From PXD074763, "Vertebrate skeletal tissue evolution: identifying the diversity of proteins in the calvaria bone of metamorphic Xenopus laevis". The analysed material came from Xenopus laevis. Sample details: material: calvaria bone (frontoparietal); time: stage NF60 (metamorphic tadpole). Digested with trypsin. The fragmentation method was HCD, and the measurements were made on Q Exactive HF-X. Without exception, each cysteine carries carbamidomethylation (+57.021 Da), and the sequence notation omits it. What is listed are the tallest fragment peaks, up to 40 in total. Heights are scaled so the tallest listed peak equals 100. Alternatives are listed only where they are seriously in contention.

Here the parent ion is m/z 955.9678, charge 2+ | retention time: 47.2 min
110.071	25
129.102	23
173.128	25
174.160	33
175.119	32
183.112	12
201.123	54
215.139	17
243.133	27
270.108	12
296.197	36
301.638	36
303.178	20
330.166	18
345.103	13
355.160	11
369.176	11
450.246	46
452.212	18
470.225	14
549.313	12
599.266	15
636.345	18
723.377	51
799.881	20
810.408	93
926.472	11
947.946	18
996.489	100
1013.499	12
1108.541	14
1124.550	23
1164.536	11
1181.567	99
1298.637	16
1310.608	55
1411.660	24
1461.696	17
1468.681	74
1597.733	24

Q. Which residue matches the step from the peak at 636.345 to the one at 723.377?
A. Gap of 87.032 observed, consistent with residue mass 87.032 for serine (S).

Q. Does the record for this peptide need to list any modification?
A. The answer is no.

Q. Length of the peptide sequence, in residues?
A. A total of 17 residues.

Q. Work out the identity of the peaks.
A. 173.128 -> a2 | 175.119 -> y1 | 183.112 -> b2-H2O | 201.123 -> b2 | 215.139 -> internal LE-CO | 243.133 -> internal LE | 296.197 -> b3-H2O | 303.178 -> y2 | 330.166 -> internal SLE | 450.246 -> y3 | 549.313 -> y4 | 636.345 -> y5 | 723.377 -> y6 | 810.408 -> y7 | 996.489 -> y8 | 1124.550 -> y9 | 1164.536 -> y10-NH3 | 1181.567 -> y10 | 1310.608 -> y11 | 1411.660 -> y12 | 1461.696 -> b14 | 1468.681 -> y13 | 1597.733 -> y14

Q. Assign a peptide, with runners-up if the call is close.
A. {"ISLEGTEGQWSSSVFQR": "firm, 99%"}

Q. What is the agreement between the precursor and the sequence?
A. The error is +2.1 ppm relative to the theoretical m/z of 955.9658.

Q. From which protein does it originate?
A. Fibronectin type III domain-containing protein 1 (fndc1.L, A0A1L8G7K9), residues 219 to 235.

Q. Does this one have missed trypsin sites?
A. Zero missed sites.

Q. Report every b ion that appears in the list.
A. b2 and b14.